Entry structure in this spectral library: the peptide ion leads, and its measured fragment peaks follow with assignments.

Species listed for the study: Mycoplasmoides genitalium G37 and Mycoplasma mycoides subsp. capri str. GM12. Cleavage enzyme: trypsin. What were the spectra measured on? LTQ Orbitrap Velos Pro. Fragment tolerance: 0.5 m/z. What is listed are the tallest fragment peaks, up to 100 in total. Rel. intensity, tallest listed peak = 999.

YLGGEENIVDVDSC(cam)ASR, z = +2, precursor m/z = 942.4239
333.22 29
493.45 43 y4
524.57 31
580.33 230 y5
581.40 91 y5 iso1
583.37 40
600.44 49
603.32 34
618.54 37 y11^2
623.61 29
668.45 44
681.57 34
682.46 49
683.35 39
695.39 617 y6
696.43 177 y6 iso1
697.29 28
700.40 32
713.71 33
728.52 36
729.67 30
738.62 78
746.47 153 b7-17
747.53 42
762.67 52
763.49 45 b7
786.26 38
790.49 49
794.58 287 y7
795.69 108 y7 iso1
796.50 29
804.60 147 y15^2
805.49 34
813.90 54
814.60 34
824.75 35
825.51 27
831.63 44
837.48 85
841.61 73
842.83 59
846.51 42
848.72 43
858.71 45
859.66 148 b8-17
860.63 92 b8-17 iso1
861.55 37
862.46 39
876.69 342 b8
877.67 65 b8 iso1
878.84 29
880.14 35
887.20 39
889.80 105
896.35 102
897.64 31
906.83 31
909.57 905 y8
910.56 308 y8 iso1
911.66 41
912.71 28
913.69 42
916.20 32
920.44 39
923.83 61
924.76 123
925.82 103
958.80 122
959.74 44
967.74 27
975.66 237 b9
976.68 53 b9 iso1
1008.64 999 y9
1009.73 583 y9 iso1
1072.74 57 b10-18
1073.79 86
1090.70 223 b10
1121.76 180 y10
1122.81 43 y10 iso1
1171.92 46
1172.75 62 b11-17
1173.82 70
1189.79 279 b11
1190.78 98 b11 iso1
1235.77 193 y11
1236.80 89 y11 iso1
1285.97 27
1287.82 35 b12-17
1304.79 107 b12
1305.92 70 b12 iso1
1314.10 57
1364.84 113 y12
1365.85 95 y12 iso1
1392.91 28
1488.88 63
1493.86 58 y13
1551.96 47 b14
1591.60 34
1607.94 146 y15
1692.13 41
ID confidence: confident, 99%